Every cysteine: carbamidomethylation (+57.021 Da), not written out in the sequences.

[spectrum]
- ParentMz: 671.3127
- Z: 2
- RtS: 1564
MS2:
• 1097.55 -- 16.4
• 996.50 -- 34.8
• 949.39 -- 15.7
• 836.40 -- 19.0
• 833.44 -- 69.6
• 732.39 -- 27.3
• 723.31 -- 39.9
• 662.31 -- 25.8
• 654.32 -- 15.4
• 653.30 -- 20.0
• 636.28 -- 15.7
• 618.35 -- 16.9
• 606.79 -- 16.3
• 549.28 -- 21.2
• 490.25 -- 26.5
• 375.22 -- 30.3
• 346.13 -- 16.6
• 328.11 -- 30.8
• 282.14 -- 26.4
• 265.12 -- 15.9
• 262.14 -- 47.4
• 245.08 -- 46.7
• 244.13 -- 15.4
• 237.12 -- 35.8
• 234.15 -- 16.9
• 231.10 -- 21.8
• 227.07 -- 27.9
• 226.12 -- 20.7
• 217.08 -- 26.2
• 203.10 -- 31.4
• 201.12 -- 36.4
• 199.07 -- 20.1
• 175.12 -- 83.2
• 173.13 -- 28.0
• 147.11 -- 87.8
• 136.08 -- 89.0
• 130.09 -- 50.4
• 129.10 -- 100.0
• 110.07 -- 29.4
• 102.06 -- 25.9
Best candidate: EDTYTNKDLDK
Est. probability: 0.99
Chemical formula: C56H88N14O24
Theoretical neutral mass: 1340.6096 Da
Explained intensity: 68%
Cleavages seen: 10 of 10
Source protein: Hydroxymethylglutaryl-CoA synthase, mitochondrial (HMGCS2, P54868)
Residues: 344-354
Precursor neutral mass: 1340.611 Da
Residues whose order the peaks leave open: none
Interpreted peaks:
| m/z | ion |
|---|---|
| 102.06 | a_1 |
| 129.10 | y_1-H2O |
| 130.09 | y_1-NH3 |
| 136.08 | imm(Y) |
| 147.11 | y_1 |
| 217.08 | a_2 |
| 227.07 | b_2-H2O |
| 237.12 | internal-TY-CO |
| 244.13 | y_2-H2O |
| 245.08 | b_2 |
| 262.14 | y_2 |
| 265.12 | internal-TY |
| 328.11 | b_3-H2O |
| 346.13 | b_3 |
| 375.22 | y_3 |
| 490.25 | y_4 |
| 549.28 | y_9++ |
| 606.79 | y_10++ |
| 618.35 | y_5 |
| 662.31 | prec-H2O++ |
| 732.39 | y_6 |
| 833.44 | y_7 |
| 949.39 | b_8-H2O |
| 996.50 | y_8 |
| 1097.55 | y_9 |

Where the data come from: This one is from Homo sapiens. The sample: material: liver tissue; method: LC-MS/MS, Q Exactive HF. The method of fragmentation was HCD.